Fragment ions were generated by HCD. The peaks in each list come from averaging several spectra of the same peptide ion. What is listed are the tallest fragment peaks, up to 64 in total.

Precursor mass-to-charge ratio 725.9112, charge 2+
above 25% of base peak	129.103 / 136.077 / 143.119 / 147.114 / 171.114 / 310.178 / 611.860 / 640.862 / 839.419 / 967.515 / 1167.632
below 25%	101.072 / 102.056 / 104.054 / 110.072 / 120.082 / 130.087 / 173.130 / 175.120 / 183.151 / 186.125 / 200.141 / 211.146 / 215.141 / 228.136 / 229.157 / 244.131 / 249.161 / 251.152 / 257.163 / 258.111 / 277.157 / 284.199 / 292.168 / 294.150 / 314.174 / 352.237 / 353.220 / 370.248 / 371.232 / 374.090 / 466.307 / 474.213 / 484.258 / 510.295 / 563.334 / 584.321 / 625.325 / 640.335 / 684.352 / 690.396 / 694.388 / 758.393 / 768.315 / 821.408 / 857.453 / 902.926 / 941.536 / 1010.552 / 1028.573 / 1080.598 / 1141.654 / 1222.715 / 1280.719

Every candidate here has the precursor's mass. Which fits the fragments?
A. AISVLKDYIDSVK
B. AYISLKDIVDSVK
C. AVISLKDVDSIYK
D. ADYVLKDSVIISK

AVISLKDVDSIYK, candidate C.

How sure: 0.99
Explained peaks: 129.103 [y1-H2O]; 130.087 [y1-NH3]; 136.077 [imm Y]; 143.119 [a2]; 147.114 [y1]; 171.114 [b2]; 244.131 [KD internal]; 249.161 [IY-CO internal]; 277.157 [IY internal]; 284.199 [b3]; 292.168 [y2-H2O]; 310.178 [y2]; 353.220 [b4-H2O]; 371.232 [b4]; 466.307 [b5-H2O]; 484.258 [y8 2+]; 510.295 [y4]; 584.321 [y10 2+]; 625.325 [y5]; 640.862 [y11 2+]; 690.396 [y12 2+]; 821.408 [y7-H2O]; 839.419 [y7]; 941.536 [b9]; 967.515 [y8]; 1010.552 [b10-H2O]; 1028.573 [b10]; 1080.598 [y9]; 1141.654 [b11]; 1167.632 [y10]; 1280.719 [y11]